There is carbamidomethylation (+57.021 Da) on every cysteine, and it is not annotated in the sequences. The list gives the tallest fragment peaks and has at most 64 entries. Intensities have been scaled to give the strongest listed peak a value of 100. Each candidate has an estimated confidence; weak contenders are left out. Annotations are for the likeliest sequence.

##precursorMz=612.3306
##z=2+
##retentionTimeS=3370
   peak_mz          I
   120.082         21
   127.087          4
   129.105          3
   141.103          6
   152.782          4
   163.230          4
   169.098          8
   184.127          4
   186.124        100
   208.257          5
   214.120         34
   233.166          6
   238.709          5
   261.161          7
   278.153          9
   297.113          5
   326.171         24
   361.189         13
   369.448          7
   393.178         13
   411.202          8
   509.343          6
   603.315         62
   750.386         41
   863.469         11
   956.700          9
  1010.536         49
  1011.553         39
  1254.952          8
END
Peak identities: 278.153 (y2 +MK); 393.178 (y3 +D); 603.315 (y5 +PL); 750.386 (y6 +F); 863.469 (y7 +L); 1010.536 (y8 +F); 214.120 (b2 +NV); 361.189 (b3 +F); 186.124 (a2); 233.166 (int FL-CO); 261.161 (int FL); 326.171 (int PLD); 120.082 (imm F)
Suggested sequence: NVFLFPLDMK (prob. 99%)
Modified residues: none
Error: +3.8 ppm
Matched intensity: 76%
Source protein: Alpha-1,4-N-acetylglucosaminyltransferase (A4GNT, Q9UNA3)
Location: 113-122
Precursor neutral mass: 1222.647 Da
Residues the ladder does not order: N1-V2, P6-L7, M9-K10

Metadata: Taxon: Homo sapiens. Fragmentation used: HCD.